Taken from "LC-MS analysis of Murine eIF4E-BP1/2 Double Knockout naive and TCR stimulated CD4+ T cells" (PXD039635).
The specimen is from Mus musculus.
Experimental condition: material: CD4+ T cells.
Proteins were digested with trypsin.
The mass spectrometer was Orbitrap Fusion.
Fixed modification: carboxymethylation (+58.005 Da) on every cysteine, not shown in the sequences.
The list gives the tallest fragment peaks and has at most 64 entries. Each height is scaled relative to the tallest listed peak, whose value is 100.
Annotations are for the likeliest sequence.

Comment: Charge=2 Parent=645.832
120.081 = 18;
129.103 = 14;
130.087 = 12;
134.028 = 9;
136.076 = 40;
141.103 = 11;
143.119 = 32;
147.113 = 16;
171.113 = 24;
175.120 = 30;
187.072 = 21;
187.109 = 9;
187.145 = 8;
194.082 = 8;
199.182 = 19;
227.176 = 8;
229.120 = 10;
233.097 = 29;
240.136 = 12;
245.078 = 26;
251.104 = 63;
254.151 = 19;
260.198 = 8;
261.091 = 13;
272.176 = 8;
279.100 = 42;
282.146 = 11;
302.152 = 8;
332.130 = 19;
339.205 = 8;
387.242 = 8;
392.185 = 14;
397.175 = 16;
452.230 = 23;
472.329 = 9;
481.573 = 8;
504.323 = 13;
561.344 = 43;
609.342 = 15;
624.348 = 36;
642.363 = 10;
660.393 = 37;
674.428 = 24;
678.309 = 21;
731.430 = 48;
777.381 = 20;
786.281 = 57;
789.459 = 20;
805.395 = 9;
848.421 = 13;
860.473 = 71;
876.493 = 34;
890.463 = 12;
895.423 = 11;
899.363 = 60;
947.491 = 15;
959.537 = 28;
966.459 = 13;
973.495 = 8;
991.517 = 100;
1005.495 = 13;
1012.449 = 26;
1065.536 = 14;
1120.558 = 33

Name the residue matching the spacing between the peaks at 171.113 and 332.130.
They sit 161.017 apart, and that matches cysteine (C) with carboxymethylation (residue mass 161.015).

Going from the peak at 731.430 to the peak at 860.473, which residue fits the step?
Spacing 129.043 -> glutamate (E), residue mass 129.043.

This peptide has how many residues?
Number of residues: 12.

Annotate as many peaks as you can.
y1 +R 175.120, y4 +IAL 472.329, y6 +GM 660.393, y7 +A 731.430, y8 +E 860.473, y9 +V 959.537, y10 +C 1120.558, b2 +AV 171.113, b3 +C 332.130, a2 143.119

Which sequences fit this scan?
AVCVEAGMIALR (very strong, 98%)
Probable co-eluting peptide: EGIDSDIGPFIK [z=2] - y1 147.113, b2 187.072, y2 260.198, y4 504.323, y5 561.344, y6 674.428, y7 789.459, y8 876.493, y9 991.517